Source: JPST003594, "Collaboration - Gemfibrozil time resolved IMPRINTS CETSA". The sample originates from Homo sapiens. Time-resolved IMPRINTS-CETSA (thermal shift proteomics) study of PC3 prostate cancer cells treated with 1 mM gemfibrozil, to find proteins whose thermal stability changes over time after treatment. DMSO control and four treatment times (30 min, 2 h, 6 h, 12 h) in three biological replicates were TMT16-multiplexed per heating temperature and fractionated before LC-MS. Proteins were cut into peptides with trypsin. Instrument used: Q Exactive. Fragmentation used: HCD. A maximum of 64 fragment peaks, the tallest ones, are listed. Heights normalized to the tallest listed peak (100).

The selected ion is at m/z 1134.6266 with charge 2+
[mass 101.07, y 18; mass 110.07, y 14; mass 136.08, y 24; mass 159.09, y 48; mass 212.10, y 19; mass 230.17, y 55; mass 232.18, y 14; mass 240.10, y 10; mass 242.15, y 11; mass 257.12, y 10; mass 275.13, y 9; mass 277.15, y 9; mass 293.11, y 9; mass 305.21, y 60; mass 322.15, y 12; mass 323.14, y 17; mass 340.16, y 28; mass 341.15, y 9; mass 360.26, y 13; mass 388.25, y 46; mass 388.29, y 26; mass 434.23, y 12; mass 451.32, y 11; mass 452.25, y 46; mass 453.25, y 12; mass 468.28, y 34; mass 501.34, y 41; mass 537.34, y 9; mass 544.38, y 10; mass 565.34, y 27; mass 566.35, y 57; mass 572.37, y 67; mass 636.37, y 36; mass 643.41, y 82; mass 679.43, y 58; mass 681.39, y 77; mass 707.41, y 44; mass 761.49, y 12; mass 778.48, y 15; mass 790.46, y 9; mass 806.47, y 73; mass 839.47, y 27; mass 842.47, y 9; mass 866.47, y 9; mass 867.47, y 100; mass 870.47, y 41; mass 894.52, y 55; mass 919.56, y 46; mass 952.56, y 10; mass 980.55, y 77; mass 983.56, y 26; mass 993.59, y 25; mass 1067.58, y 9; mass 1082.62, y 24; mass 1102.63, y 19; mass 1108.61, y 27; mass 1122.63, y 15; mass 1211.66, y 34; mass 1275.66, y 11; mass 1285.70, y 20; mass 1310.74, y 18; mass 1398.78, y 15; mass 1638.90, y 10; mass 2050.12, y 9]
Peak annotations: imm(Q) = 101.07, imm(Y) = 136.08, cleaved tag = 305.21, b1 = 452.25, b2-64 = 501.34, a2 = 537.34, b2 = 565.34, y2 = 566.35, b3-64 = 572.37, b3 = 636.37, b4-64 = 643.41, y3 = 679.43, b4 = 707.41, int SQLK(tmtpro) = 761.49, y4-17 = 790.46, b5-64 = 806.47, a5 = 842.47, b5 = 870.47, y5 = 894.52, b6-64 = 919.56, b6 = 983.56, y6 = 993.59, b7-64 = 1082.62, prec-64^2+ = 1102.63, y7 = 1122.63, b8-64 = 1211.66, b8 = 1275.66, y8 = 1285.70, b9-64 = 1310.74, y9 = 1398.78, b12-64 = 1638.90
Potential peptides:
  (tmtpro)-M(ox)LAAYLYEVSQLK(tmtpro)D	near certain
Modified residues: a TMTpro tag on the N-terminus, oxidation on M1 and a TMTpro tag on K13 | Calculated mass: 2267.2369 Da | Species: Homo sapiens | Residues the ladder does not order: S10-Q11, K13-D14